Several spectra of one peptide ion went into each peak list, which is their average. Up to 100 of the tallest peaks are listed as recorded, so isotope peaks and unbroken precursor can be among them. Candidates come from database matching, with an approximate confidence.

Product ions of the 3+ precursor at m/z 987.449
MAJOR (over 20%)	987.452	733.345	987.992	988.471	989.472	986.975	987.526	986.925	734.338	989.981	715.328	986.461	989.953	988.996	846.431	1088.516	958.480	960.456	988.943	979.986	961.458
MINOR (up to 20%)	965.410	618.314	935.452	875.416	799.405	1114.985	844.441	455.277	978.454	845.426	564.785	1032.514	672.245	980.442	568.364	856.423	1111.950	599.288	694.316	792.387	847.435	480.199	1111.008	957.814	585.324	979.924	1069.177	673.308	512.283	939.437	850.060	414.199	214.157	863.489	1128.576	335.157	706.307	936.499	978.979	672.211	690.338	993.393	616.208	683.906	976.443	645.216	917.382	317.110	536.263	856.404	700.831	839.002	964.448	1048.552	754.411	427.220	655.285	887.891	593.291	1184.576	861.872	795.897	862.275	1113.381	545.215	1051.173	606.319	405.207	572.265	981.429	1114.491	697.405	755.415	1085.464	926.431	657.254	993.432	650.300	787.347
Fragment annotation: internal ANID at 414.20 | b4 at 455.28 | b5 at 568.36 | y5 at 618.31 | b6 at 697.41 | y6-H2O at 715.33 | y6 at 733.35 | y6 iso1 at 734.34 | b7 at 844.44 | y7 at 846.43 | y7 iso1 at 847.44 | b8 at 958.48 | y8 at 960.46 | y8 iso1 at 961.46 | prec-H2O+++ at 981.43 | y18-NH3++ at 993.39 | y10 at 1088.52 | b10 at 1184.58
Sequence: IVEILEM[Oxidation]NPEDEAEEDGANIDLDSQR
Est. probability: 90%
Modifications: oxidation on M7 | Elemental formula: C121H194N32O52S | Calculated monoisotopic mass: 2959.3241 Da | Order not shown by the fragments: I1-I4, P9-E10, D11-D16, G17-A18, L22-R26

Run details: Taxonomy: Zea mays. Fragmentation type: CID.